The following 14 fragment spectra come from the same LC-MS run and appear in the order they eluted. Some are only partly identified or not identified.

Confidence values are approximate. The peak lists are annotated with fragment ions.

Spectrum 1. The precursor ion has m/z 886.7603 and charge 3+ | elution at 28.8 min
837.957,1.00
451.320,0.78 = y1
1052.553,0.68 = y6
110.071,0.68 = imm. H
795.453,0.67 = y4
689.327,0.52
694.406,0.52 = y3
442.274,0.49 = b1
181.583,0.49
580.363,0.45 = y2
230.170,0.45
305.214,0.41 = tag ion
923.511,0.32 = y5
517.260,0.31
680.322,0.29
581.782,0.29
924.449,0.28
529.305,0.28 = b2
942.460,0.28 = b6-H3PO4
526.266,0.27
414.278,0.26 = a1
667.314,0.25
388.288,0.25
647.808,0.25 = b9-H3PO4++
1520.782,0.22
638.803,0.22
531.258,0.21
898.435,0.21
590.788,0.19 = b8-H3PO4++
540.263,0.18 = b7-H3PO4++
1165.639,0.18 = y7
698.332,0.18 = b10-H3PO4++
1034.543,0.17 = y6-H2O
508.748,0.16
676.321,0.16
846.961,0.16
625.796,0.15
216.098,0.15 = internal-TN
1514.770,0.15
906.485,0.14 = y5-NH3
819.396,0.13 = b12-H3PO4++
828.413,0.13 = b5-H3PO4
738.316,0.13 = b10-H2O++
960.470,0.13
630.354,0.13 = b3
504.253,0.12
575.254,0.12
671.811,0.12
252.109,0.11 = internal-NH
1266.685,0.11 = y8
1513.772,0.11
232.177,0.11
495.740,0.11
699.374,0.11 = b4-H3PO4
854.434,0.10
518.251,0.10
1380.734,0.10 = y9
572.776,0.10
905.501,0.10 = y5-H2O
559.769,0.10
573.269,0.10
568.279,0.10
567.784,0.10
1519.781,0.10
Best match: [+304.2071]-HSTS[+79.9663]ENHTNTIEQTNEK[+304.2071]
How sure: 75%
Also possible: [+304.2071]-HSTSENHT[+79.9663]NTIEQTNEK[+304.2071] - 15%

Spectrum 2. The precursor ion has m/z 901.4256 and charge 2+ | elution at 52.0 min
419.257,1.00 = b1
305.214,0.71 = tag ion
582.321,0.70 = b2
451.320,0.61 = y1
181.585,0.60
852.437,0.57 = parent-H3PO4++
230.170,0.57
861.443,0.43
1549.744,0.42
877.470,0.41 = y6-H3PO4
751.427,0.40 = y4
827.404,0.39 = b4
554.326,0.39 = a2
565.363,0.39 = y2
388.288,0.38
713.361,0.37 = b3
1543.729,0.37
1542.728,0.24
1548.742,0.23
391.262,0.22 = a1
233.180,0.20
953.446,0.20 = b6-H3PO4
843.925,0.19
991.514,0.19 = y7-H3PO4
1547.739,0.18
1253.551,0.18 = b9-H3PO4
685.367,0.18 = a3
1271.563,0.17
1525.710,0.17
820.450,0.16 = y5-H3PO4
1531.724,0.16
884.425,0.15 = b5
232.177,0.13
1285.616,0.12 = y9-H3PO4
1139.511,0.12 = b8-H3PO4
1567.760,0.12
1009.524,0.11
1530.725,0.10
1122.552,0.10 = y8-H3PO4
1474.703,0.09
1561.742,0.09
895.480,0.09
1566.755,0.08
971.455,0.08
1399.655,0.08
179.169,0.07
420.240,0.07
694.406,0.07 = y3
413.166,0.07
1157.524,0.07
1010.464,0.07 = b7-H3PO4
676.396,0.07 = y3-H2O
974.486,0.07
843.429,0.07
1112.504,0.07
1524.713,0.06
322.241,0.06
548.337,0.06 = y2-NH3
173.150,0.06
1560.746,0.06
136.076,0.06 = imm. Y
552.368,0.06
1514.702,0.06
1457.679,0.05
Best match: [+304.2071]-NYMNGS[+79.9663]GENK[+304.2071]
How sure: 99%
Calculated mass: 1800.8363 Da
Backbone bonds with an ion: 9 of 9

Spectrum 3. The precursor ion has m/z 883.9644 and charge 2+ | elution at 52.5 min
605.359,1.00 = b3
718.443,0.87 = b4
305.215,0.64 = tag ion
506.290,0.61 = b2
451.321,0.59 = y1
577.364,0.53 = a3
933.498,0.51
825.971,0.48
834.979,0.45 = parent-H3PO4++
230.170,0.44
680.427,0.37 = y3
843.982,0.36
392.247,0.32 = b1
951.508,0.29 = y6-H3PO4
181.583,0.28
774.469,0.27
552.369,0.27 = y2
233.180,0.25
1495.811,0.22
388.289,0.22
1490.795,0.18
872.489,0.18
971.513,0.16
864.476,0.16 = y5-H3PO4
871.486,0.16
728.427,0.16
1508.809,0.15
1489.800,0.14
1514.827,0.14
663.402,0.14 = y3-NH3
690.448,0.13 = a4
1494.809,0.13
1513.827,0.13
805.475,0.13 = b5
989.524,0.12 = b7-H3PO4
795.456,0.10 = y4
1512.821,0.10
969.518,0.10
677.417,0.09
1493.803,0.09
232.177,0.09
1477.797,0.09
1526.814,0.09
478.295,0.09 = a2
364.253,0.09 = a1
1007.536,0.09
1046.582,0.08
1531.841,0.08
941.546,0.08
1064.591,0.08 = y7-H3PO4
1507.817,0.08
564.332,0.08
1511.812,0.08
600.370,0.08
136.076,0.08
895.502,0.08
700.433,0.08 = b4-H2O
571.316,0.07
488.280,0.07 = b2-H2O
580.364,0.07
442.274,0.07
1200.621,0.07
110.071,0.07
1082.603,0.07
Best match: [+304.2071]-SNVISS[+79.9663]DQTK[+304.2071]
How sure: 99%
Calculated mass: 1765.9108 Da
Backbone bonds with an ion: 9 of 9

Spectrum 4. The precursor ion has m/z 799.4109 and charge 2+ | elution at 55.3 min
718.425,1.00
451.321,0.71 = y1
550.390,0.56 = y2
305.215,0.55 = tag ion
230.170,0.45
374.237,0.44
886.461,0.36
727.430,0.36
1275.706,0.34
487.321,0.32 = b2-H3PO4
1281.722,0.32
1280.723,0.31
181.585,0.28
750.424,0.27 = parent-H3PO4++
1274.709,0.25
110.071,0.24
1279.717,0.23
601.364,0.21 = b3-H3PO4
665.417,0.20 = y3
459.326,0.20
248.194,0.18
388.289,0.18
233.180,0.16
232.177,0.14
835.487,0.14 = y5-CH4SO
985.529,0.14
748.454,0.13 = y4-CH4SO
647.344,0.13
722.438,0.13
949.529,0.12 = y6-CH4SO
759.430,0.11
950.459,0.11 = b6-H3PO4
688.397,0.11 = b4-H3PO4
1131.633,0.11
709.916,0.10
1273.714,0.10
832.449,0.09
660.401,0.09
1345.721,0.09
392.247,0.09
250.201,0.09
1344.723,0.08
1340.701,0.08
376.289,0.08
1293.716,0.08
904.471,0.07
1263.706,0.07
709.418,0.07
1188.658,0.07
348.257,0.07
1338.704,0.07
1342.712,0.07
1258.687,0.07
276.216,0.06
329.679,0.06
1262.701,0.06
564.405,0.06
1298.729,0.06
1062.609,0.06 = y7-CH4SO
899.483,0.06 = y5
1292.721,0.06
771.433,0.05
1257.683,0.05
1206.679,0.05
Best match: [+304.2071]-S[+79.9663]INSM[+15.9949]DVK[+304.2071]
How sure: 99%
Calculated mass: 1596.8080 Da
Backbone bonds with an ion: 4 of 7

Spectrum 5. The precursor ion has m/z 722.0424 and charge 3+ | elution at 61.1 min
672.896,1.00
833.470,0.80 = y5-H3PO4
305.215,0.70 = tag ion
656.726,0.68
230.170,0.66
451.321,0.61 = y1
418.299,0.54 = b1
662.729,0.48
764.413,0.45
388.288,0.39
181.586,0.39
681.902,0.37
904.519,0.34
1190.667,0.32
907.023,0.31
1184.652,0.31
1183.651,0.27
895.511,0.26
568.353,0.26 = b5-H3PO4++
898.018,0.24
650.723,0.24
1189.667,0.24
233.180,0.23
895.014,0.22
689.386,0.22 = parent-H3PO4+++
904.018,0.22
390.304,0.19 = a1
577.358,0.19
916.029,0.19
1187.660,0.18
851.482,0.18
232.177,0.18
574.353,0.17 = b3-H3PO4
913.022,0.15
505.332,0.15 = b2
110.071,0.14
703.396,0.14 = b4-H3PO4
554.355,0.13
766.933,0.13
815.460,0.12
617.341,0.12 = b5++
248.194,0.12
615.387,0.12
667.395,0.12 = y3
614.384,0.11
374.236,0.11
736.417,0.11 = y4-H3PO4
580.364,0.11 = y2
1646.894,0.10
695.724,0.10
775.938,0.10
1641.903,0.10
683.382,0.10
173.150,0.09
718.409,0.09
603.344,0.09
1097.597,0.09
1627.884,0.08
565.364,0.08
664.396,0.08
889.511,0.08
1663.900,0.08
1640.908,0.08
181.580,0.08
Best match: [+304.2071]-LSS[+79.9663]EK[+304.2071]PS[+79.9663]SEK[+304.2071]
How sure: 95%
Calculated mass: 2163.1047 Da
Backbone bonds with an ion: 6 of 9

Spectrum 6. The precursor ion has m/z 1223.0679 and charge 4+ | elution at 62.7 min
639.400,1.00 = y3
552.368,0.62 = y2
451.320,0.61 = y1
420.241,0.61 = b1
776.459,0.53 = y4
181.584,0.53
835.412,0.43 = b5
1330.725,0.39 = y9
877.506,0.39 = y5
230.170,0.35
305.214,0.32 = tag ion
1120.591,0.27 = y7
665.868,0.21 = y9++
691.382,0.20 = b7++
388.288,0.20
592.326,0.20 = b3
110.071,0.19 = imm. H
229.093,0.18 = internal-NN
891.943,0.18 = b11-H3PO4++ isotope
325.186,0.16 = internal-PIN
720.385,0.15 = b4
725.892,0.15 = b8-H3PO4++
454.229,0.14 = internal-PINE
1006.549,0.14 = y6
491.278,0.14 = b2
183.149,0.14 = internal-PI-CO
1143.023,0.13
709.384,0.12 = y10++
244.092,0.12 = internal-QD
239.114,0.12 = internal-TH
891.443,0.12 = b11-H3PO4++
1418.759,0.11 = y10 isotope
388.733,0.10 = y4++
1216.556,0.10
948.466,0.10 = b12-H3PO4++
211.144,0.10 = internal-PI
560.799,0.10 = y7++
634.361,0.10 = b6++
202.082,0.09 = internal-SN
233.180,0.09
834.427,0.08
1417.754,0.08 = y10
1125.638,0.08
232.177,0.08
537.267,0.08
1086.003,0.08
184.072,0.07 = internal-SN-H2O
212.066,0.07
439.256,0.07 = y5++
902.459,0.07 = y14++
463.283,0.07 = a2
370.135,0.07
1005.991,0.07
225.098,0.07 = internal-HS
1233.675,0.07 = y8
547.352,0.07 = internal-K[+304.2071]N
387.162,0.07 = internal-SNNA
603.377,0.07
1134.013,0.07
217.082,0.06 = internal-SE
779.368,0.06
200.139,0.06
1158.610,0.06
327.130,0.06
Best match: [+304.2071]-DATQDK[+304.2071]NS[+79.9663]SEDNNC[+57.0215]NFSENNISNNASPINETHSTK[+304.2071]
How sure: 85%
Also possible: [+304.2071]-DATQDK[+304.2071]NSS[+79.9663]EDNNC[+57.0215]NFSENNISNNASPINETHSTK[+304.2071] - 15%
Calculated mass: 4888.2301 Da
Backbone bonds with an ion: 18 of 34

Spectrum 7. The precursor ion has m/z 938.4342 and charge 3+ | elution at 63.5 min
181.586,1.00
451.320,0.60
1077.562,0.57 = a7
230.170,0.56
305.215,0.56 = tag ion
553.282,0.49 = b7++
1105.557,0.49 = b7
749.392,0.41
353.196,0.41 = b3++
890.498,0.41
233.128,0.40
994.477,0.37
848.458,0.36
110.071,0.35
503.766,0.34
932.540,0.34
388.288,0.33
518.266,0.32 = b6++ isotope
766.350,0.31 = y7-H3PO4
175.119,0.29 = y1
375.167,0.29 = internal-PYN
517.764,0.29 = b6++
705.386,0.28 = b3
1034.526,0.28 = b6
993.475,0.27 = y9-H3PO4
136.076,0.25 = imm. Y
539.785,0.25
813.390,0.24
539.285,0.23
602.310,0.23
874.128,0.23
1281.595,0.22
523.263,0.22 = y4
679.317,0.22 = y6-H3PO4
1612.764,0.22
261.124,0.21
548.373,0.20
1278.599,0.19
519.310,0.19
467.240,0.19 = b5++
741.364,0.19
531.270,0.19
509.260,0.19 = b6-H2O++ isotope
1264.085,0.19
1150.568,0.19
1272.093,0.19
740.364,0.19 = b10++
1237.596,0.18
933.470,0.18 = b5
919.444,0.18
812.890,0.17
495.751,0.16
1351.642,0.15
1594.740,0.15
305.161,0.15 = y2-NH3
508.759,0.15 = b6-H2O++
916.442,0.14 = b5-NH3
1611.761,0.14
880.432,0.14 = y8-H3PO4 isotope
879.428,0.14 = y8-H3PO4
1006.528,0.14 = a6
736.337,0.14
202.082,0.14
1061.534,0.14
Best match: [+304.2071]-REDNNTAPYNSGVNLSSS[+79.9663]SNFR
How sure: 65%
Also possible: [+304.2071]-REDNNTAPYNSGVNLSS[+79.9663]SSNFR - 25%

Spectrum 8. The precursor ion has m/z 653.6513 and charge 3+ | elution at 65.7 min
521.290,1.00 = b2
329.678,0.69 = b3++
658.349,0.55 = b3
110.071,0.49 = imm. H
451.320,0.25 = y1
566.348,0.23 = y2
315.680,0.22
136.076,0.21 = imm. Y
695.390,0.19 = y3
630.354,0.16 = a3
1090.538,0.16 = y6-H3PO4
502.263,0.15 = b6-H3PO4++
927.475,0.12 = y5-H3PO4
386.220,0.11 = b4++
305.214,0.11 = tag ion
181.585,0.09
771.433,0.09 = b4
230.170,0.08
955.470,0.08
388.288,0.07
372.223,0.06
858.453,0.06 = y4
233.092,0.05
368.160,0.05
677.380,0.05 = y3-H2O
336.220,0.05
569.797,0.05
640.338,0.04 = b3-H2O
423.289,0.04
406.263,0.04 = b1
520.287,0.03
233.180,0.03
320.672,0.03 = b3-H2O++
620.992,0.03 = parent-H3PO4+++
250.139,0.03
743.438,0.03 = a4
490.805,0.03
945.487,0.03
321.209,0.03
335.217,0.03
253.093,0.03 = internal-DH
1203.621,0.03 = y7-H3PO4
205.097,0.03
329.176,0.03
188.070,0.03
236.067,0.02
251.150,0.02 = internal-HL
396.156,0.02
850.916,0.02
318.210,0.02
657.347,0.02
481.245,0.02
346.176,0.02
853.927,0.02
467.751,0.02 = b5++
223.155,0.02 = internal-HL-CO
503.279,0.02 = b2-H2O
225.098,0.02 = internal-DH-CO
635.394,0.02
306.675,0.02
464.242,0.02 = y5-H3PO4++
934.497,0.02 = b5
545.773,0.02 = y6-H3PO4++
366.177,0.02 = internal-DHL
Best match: [+304.2071]-TDHLYS[+79.9663]YEDK[+304.2071]
How sure: 99%
Calculated mass: 1957.9320 Da
Backbone bonds with an ion: 9 of 9

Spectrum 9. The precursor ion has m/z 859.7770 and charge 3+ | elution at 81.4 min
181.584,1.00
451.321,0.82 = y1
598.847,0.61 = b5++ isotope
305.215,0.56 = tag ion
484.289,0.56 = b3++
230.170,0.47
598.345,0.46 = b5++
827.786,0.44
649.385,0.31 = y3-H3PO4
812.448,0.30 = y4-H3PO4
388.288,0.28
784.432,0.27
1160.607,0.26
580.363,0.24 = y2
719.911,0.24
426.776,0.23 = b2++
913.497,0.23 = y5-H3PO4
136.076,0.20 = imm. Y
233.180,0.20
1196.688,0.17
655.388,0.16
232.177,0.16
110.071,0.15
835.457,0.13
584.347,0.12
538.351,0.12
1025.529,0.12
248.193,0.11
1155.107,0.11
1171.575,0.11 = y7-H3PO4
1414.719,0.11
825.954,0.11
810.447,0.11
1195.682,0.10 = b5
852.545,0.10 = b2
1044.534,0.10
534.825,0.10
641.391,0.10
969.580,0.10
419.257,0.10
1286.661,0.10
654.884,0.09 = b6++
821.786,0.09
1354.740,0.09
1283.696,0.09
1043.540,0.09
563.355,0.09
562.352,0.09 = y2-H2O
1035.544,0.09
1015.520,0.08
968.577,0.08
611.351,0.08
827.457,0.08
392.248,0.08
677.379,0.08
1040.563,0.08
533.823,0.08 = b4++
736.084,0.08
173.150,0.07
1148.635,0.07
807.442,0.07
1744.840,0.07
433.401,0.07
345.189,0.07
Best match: [+304.2071]-K[+304.2071]DDVEIEETYS[+79.9663]EK[+304.2071]
How sure: 99%
Calculated mass: 2576.3080 Da
Backbone bonds with an ion: 7 of 12

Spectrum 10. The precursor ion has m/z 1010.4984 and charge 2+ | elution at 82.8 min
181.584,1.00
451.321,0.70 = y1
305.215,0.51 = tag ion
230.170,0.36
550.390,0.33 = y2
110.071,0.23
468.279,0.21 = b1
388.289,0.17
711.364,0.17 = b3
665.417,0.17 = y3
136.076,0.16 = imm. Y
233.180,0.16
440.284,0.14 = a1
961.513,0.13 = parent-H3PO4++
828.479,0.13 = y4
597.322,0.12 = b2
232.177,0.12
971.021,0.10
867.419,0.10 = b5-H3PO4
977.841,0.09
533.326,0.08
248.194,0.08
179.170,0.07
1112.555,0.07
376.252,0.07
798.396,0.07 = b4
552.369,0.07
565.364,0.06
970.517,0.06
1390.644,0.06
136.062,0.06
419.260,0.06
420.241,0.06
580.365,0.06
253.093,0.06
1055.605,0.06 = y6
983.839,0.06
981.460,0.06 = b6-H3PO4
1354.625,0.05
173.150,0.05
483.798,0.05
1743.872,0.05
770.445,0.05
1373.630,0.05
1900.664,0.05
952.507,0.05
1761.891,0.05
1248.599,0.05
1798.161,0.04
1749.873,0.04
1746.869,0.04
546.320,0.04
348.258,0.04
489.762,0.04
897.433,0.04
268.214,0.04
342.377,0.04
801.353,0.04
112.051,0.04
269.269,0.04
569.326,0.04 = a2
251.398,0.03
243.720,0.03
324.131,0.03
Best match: [+304.2071]-YENSS[+79.9663]NIYDVK[+304.2071]
How sure: 98%
Calculated mass: 2018.9847 Da
Backbone bonds with an ion: 9 of 10

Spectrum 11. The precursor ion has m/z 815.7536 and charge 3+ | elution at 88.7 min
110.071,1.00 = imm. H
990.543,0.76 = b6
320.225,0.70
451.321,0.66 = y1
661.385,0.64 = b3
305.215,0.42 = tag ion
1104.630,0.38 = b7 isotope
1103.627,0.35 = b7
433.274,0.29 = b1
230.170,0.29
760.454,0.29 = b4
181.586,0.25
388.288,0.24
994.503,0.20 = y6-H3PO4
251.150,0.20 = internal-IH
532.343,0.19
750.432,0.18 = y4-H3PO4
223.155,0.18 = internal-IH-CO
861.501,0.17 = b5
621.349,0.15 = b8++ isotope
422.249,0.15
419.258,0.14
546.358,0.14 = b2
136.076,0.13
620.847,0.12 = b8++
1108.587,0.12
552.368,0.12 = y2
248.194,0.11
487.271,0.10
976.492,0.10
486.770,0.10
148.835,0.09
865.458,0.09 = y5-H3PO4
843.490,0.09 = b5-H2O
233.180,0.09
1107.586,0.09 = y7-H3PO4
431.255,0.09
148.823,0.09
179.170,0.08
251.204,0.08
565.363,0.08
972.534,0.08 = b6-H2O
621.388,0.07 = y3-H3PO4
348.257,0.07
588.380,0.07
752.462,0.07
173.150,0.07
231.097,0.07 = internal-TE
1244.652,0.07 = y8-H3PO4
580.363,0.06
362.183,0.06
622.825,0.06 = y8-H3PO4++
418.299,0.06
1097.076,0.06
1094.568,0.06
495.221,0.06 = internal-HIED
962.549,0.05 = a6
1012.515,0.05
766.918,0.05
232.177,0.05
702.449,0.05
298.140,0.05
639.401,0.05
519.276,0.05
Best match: [+304.2071]-QIDVTEIHIEDES[+79.9663]TK[+304.2071]
How sure: 95%
Also possible: [+304.2071]-QIDVTEIHIEDEST[+79.9663]K[+304.2071] - 5%
Calculated mass: 2444.2333 Da
Backbone bonds with an ion: 10 of 14

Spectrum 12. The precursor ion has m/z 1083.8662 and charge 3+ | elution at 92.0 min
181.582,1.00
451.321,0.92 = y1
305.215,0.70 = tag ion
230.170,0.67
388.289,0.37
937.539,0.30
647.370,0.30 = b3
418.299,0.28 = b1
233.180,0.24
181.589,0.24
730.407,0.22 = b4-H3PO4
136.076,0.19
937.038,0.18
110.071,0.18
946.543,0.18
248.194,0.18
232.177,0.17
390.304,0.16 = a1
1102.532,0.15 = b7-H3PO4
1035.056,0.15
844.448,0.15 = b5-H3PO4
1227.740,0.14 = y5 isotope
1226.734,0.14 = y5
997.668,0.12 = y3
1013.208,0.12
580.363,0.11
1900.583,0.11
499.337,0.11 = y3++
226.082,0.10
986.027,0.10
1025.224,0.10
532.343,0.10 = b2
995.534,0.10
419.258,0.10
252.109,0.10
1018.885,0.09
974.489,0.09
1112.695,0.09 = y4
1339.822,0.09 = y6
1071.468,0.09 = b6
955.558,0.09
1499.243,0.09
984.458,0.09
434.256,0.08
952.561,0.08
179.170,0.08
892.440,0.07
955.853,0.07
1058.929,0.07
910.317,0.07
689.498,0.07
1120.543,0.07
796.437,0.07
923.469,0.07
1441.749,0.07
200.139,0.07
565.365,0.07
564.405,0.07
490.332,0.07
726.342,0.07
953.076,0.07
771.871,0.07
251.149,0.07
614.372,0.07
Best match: [+304.2071]-LNDT[+79.9663]NEENS[+79.9663]TTNILNDNK[+304.2071]K[+304.2071]
How sure: 50%
Also possible: [+304.2071]-LNDT[+79.9663]NEENST[+79.9663]TNILNDNK[+304.2071]K[+304.2071] - 25%; [+304.2071]-LNDT[+79.9663]NEENSTT[+79.9663]NILNDNK[+304.2071]K[+304.2071] - 20%

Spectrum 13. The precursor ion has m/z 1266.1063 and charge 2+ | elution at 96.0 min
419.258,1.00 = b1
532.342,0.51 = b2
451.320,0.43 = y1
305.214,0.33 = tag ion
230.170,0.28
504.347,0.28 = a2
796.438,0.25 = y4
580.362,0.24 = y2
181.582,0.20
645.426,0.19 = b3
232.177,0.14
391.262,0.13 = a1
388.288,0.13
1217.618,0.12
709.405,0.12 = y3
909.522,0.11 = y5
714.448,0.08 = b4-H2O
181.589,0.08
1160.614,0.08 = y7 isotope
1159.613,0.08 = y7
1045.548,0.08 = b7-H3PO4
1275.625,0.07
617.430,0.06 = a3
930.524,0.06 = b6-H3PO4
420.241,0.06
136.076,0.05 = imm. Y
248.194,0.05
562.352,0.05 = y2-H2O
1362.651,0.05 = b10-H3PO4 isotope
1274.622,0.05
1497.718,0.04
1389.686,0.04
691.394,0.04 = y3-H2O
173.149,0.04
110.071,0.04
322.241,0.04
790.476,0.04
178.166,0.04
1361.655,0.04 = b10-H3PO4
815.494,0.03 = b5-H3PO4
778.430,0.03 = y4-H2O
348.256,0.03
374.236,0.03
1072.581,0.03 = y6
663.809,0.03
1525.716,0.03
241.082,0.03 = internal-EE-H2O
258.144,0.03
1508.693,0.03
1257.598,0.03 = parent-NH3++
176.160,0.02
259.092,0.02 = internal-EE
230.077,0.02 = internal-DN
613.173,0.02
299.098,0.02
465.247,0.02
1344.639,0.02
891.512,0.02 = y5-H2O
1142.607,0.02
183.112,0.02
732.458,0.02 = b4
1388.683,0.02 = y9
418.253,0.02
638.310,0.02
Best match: [+304.2071]-NIIST[+79.9663]DDNDSYLSEEK[+304.2071]
How sure: 85%
Also possible: [+304.2071]-NIIS[+79.9663]TDDNDSYLSEEK[+304.2071] - 10%
Calculated mass: 2530.1973 Da
Backbone bonds with an ion: 12 of 15

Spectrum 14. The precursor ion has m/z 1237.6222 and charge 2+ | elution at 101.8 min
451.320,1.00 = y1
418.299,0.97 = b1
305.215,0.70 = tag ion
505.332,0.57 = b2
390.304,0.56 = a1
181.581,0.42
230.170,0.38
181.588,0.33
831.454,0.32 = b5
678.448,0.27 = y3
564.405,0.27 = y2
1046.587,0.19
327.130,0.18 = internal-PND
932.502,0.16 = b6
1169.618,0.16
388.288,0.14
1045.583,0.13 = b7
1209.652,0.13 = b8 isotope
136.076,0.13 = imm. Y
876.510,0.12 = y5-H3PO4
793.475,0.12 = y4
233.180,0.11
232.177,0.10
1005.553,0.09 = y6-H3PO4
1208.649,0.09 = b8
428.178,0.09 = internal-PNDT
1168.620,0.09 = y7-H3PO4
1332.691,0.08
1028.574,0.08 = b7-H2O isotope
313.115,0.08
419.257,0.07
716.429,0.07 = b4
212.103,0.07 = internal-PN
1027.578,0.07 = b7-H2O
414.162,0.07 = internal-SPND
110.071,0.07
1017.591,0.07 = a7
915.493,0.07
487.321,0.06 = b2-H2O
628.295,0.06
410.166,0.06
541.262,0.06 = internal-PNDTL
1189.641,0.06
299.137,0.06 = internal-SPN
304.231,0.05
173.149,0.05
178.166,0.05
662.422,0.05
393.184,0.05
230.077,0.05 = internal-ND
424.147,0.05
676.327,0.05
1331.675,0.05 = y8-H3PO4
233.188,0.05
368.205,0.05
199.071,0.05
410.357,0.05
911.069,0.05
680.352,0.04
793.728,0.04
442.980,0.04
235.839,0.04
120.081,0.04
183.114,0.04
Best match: [+304.2071]-ISPNDTLYYET[+79.9663]DNIK[+304.2071]
How sure: 99%
Calculated mass: 2473.2275 Da
Backbone bonds with an ion: 11 of 14

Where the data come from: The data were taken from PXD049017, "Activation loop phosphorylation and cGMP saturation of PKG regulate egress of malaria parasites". Source species: Plasmodium falciparum 3D7. Saponin-lysed schizonts, urea extraction, LysC/trypsin digestion, TMTpro 18-plex labelling, SMOAC (TiO2 and Fe-NTA) phosphopeptide enrichment, high-pH reversed-phase fractionation; nanoLC on 50 cm EASY-Spray column, Orbitrap DDA with HCD MS2 and SPS MS3. Peptides were produced with trypsin as the protease. The instrument in this experiment was Orbitrap Eclipse; ions were fragmented by HCD.